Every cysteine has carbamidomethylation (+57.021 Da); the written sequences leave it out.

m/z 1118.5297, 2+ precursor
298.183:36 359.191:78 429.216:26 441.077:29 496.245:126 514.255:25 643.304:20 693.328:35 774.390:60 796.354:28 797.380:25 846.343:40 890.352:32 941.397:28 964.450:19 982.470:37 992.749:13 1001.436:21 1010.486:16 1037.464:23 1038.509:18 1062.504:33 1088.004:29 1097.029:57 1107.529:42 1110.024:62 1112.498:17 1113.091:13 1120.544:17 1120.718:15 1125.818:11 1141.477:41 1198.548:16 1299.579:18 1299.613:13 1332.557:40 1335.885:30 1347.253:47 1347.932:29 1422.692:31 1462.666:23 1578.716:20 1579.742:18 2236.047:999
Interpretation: (ac)-AALESFLYTSESVNEGHPDK (very likely)
Mods: acetylation on the N-terminus | Chemical formula: C98H146N24O36 | Calculated mass: 2235.0332 Da | Mass error: +5.2 ppm | Matched intensity: 68% | Cleavages seen: 8 of 19 | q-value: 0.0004 | Organism: Chlamydomonas reinhardtii | Measured neutral mass: 2235.045 Da
Peak identities: y3 359.191, y4 496.245, y7 796.354, y9 982.470, y11 1198.548, y12 1299.579, y13 1462.666, b5 514.255, b7 774.390, b9 1038.509, y9-H2O 964.450, b6-H2O 643.304, b10-H2O 1107.529, b13-H2O 1422.692, prec-NH3++ 1110.024, prec 2236.047

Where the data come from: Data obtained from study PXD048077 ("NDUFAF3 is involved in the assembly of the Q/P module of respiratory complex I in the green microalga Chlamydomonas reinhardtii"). Derived from Chlamydomonas reinhardtii. Experimental condition: material: purified mitochondria; extract: immunoprecipitation eluate. Protease used: trypsin. Acquisition instrument: Q Exactive.